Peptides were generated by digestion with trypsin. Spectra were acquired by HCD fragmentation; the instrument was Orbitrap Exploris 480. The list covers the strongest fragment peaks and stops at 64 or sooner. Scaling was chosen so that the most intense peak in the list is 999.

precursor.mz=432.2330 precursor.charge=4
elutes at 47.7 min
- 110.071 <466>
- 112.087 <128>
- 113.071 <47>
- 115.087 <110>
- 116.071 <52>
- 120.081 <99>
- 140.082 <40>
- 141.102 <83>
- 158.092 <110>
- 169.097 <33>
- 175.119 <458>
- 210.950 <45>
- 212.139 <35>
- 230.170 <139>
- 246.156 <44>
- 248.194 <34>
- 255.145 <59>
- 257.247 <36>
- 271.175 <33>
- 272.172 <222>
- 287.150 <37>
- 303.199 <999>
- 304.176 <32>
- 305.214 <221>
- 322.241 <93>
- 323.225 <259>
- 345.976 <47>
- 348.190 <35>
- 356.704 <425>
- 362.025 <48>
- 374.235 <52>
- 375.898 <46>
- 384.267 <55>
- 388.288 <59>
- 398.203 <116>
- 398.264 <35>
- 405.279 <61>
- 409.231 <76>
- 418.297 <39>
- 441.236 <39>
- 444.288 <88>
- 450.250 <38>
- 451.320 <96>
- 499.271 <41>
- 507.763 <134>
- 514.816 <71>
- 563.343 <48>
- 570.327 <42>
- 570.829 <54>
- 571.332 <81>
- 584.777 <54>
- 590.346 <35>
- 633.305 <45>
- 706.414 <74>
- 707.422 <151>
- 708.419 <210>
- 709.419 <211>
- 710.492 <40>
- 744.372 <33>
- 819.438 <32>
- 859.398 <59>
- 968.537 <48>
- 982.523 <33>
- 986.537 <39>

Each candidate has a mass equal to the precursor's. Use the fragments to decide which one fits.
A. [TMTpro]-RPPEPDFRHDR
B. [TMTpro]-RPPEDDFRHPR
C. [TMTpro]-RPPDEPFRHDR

Option B. Per candidate, the matched b and y ions number 3 for A, 8 for B and 4 for C.

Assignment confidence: firm
Peak assignments:
- H immonium, 110.071
- R-NH3 immonium, 112.087
- F immonium, 120.081
- y_1-NH3, 158.092
- y_1, 175.119
- y_2-NH3, 255.145
- b_2-NH3²⁺, 271.175
- y_2, 272.172
- cleaved tag, 305.214
- y_5-NH3²⁺, 348.190
- y_5²⁺, 356.704
- y_3, 409.231
- int FRH, 441.236
- b_5²⁺, 450.250
- b_6²⁺, 507.763
- y_9²⁺, 584.777
- y_10²⁺, 633.305